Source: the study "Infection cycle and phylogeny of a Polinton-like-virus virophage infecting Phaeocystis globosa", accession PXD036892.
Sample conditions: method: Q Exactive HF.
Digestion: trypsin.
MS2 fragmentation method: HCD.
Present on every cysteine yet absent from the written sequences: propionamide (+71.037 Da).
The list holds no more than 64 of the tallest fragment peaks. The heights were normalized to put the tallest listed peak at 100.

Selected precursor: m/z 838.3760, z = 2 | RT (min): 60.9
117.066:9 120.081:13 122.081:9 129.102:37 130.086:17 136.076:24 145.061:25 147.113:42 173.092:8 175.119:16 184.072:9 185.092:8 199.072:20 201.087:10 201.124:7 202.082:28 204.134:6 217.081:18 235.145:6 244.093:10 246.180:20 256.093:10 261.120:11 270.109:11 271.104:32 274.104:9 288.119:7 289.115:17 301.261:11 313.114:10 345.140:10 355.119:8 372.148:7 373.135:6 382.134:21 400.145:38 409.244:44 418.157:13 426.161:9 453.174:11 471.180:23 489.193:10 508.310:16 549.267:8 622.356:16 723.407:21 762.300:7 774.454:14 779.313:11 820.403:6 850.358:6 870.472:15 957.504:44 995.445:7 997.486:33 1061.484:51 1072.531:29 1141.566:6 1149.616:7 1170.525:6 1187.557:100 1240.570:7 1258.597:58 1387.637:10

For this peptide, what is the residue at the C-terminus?
The residue is lysine (K).

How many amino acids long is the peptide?
A total of 16 residues.

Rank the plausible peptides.
1. SGGSEAN[+0.9840]DSFTNVYVK, 99%

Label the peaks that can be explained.
a2 117.066, immonium F 120.081, y1-H2O 129.102, y1-NH3 130.086, immonium Y 136.076, b2 145.061, y1 147.113, internal EA-CO 173.092, b3-H2O 184.072, internal SE-H2O 199.072, internal EA 201.087, b3 202.082, internal SE 217.081, y2 246.180, internal GSE-H2O 256.093, a4 261.120, internal SEA-H2O 270.109, b4-H2O 271.104, internal GSE 274.104, internal SEA 288.119, b4 289.115, internal GSEA 345.140, b5-H2O 400.145, y3 409.244, b5 418.157, b6-H2O 471.180, b6 489.193, y4 508.310, y5 622.356, y6 723.407, y7 870.472, y8 957.504, y9 1072.531, y10-NH3 1170.525, y10 1187.557, y11 1258.597, y12 1387.637

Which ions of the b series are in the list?
b2, b3, b4, b5 and b6.

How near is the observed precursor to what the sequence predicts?
The computed m/z is 838.3759; the error is therefore +0.1 ppm.

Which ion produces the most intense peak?
The peak at m/z 1187.557 is assigned to y10, which represents the last 10 residues (NDSFTNVYVK), charge 1+.

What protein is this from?
Polyadenylate-binding protein (PANT1444_LOCUS11531, A0A7S0ETD6, Phaeocystis antarctica), residues 125 to 140.